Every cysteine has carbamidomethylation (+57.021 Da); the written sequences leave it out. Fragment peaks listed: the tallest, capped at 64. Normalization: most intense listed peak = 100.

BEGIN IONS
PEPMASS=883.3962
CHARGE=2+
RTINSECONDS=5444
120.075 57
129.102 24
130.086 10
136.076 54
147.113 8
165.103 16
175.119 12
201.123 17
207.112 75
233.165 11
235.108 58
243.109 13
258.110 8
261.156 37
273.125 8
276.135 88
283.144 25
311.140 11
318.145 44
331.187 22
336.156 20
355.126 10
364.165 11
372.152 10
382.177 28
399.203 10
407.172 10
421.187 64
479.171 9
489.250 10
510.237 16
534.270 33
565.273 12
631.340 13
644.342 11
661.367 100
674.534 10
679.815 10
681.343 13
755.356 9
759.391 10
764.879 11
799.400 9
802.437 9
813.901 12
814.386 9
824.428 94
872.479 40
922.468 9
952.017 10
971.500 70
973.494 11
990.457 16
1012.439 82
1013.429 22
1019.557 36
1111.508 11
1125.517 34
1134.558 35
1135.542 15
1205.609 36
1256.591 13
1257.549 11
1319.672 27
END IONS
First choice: SFFQMLGCNFLCNK
Confidence: confident, 99%
Calculated monoisotopic mass: 1764.7786 Da
Mass error: -0.4 ppm
Cleavages seen: 10 of 13
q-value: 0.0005
From protein: Mature parasite-infected erythrocyte surface antigen (PF3D7_0500800, Q8I492)
Species: Plasmodium falciparum
Order taken from the database: S1-F2, G7-N9
Marked peaks: 129.102 = y1-18 | 130.086 = y1-17 | 147.113 = y1 | 207.112 = a2 | 235.108 = b2 | 261.156 = y2 | 364.165 = b3-18 | 382.177 = b3 | 407.172 = int(FQM) | 421.187 = y3 | 479.171 = int(GCNF) | 510.237 = b4 | 534.270 = y4 | 681.343 = y5 | 1012.439 = y8 | 1125.517 = y9

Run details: Origin (species): Plasmodium falciparum 3D7. Recorded for this sample: strain: 3D7; material: schizont-stage parasites (saponin-lysed infected erythrocytes); treatment: vehicle (DMSO); time: 11 hours labelling, 34 to 45 hours post-invasion; medium: RPMI 1640 with Albumax II; extract: YnMyr-labelled proteins, neutravidin enriched. Protein digestion was performed with trypsin. The mass spectrometer used for acquisition was Q Exactive.